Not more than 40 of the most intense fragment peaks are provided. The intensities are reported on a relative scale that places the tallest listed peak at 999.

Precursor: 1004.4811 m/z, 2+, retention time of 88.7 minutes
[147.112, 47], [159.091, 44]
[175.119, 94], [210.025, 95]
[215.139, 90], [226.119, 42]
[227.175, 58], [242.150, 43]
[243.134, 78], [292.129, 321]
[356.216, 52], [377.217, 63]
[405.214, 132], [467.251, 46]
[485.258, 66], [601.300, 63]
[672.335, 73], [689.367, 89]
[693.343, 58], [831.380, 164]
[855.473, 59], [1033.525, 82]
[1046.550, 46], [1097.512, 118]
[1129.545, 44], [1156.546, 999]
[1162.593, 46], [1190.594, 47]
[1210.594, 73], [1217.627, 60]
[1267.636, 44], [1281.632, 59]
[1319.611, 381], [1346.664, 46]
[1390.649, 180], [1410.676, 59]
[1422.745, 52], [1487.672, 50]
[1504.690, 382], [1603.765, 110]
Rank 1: GAYLVNAYPLDMSQYFR - firm
Elemental formula: C93H134N22O26S
Theoretical neutral mass: 2006.9560 Da
Precursor mass error: -4.2 ppm
Protein: Carnitine O-palmitoyltransferase 2, mitochondrial (CPT2, P23786)
Location: 203-219
Measured neutral mass: 2006.948 Da
Ion assignments:
ion	m/z
y1	175.119
b3	292.129
a4	377.217
b4	405.214
b6-NH3	601.300
b7-NH3	672.335
b7	689.367
y6	831.380
y9	1156.546
y10	1319.611
y11	1390.649
y12-NH3	1487.672
y12	1504.690
y13	1603.765

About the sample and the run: This sample is of Homo sapiens origin. Ions fragmented via HCD.